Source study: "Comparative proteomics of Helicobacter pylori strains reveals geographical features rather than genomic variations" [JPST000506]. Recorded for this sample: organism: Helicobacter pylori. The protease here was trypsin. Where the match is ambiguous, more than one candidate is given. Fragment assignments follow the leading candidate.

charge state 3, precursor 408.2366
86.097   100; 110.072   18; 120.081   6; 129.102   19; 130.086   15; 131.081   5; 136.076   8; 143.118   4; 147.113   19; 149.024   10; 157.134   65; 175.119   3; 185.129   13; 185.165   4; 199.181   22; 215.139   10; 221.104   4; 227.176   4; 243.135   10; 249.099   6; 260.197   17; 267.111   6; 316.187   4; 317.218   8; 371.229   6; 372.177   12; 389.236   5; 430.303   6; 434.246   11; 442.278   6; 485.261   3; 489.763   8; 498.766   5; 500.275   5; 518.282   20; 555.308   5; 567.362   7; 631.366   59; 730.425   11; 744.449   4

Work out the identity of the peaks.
[(147.113, "y1 +K"), (260.197, "y2 +I"), (317.218, "y3 +G"), (430.303, "y4 +I"), (567.362, "y5 +H"), (730.425, "y6 +Y"), (434.246, "y7(2+) +H"), (498.766, "y8(2+) +E"), (555.308, "y9(2+) +L"), (227.176, "b2 +LL"), (129.102, "y1-H2O"), (130.086, "y1-NH3"), (489.763, "y8-H2O(2+)"), (199.181, "a2"), (215.139, "internal LE-CO"), (243.135, "internal LE"), (249.099, "internal EH-H2O"), (267.111, "internal EH"), (86.097, "imm. L/I"), (110.072, "imm. H"), (136.076, "imm. Y")]

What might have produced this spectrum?
* LLEHYHIGIK 0.99